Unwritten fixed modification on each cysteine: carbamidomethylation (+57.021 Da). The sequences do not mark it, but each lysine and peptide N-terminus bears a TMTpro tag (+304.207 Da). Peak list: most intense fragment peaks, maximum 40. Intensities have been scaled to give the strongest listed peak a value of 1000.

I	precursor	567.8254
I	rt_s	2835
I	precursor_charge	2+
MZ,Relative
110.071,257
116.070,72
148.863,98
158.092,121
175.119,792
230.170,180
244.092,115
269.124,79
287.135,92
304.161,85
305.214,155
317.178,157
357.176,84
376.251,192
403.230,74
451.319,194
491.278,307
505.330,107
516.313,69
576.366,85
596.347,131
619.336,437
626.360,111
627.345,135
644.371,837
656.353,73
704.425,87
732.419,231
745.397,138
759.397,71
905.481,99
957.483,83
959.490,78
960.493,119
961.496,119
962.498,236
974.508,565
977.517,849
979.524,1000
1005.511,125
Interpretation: ADQLVER - firm, 99%
Modifications: only the fixed ones
Calculated mass: 1133.6365 Da
Error: -0.2 ppm
Share of listed intensity explained: 45%
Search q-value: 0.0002
From protein: Dystonin (Dst, Q91ZU6)
Position in protein: 1263-1269
Species: Mus musculus
Labelled peaks: 644.371 y5, 175.119 y1, 619.336 b3, 491.278 b2, 732.419 b4, 376.251 b1, 305.214 tag ion, 627.345 y5-NH3, 158.092 y1-NH3, 244.092 int(DQ), 626.360 y5-H2O, 287.135 y2-NH3, 704.425 a4, 304.161 y2, 357.176 int(DQL), 403.230 y3, 759.397 y6, 516.313 y4

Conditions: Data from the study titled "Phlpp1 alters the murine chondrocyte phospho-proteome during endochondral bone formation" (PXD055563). The sample was sourced from Mus musculus. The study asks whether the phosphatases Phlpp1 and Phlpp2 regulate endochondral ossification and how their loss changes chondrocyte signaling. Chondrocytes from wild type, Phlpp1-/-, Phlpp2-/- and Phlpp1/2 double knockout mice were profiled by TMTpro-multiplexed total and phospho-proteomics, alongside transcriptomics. Experimental condition: material: chondrocytes; extract: total protein (unenriched); fraction: 04. Protease for the digest: trypsin. For these measurements the instrument was Orbitrap Fusion Lumos.